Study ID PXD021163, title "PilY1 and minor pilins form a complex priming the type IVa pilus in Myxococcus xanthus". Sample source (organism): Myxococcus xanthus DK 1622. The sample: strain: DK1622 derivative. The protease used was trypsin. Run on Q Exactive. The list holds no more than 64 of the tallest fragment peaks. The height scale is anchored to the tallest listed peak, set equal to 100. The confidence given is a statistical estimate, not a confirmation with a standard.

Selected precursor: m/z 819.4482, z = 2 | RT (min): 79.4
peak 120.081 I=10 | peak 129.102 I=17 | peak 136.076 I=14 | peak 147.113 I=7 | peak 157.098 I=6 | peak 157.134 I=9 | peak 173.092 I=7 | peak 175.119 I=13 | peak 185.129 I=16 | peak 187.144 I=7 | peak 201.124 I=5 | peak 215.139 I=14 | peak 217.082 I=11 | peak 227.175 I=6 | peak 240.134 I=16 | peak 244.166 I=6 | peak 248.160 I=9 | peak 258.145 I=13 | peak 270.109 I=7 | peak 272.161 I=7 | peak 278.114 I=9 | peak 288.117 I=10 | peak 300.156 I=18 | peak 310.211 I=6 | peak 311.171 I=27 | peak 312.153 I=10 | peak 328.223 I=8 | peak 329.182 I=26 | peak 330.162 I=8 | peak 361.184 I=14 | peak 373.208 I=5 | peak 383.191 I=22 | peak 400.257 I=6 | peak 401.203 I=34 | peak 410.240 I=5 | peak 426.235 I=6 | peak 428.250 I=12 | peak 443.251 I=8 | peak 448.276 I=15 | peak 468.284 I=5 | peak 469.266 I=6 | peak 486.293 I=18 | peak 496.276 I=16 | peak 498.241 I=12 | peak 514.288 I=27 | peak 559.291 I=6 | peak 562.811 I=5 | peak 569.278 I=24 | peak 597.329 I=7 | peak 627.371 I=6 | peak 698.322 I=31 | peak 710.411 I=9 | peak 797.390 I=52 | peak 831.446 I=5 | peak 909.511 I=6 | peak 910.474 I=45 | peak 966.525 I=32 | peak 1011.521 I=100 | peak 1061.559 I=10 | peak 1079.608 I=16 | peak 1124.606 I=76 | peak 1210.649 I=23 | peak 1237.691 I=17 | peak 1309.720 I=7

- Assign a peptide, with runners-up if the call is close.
  1) LADTLLTLVEAHGER: 99%

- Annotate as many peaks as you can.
  1011.521 y9, 1124.606 y10, 797.390 y7, 910.474 y8, 401.203 b4, 698.322 y6, 514.288 b5, 569.278 y5, 383.191 b4-18, 300.156 b3, 486.293 a5, 1237.691 y11, 496.276 b5-18, 185.129 b2, 215.139 internal TL, 361.184 y3, 175.119 y1, 498.241 y4, 217.082 internal DT, 288.117 internal ADT, 710.411 b7-18, 157.134 a2, 328.223 internal TLL, 443.251 internal DTLL, 272.161 a3, 187.144 internal TL-28, 270.109 internal ADT-18, 627.371 b6, 227.175 internal LL, 310.211 internal TLL-18, 373.208 a4, 562.811 y10^2+

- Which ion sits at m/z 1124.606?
  m/z 1124.606 corresponds to y10, i.e. the last 10 residues (LTLVEAHGER), charge 1+.

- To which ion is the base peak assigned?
  At m/z 1011.521: y9, corresponding to the last 9 residues (TLVEAHGER), charge 1+.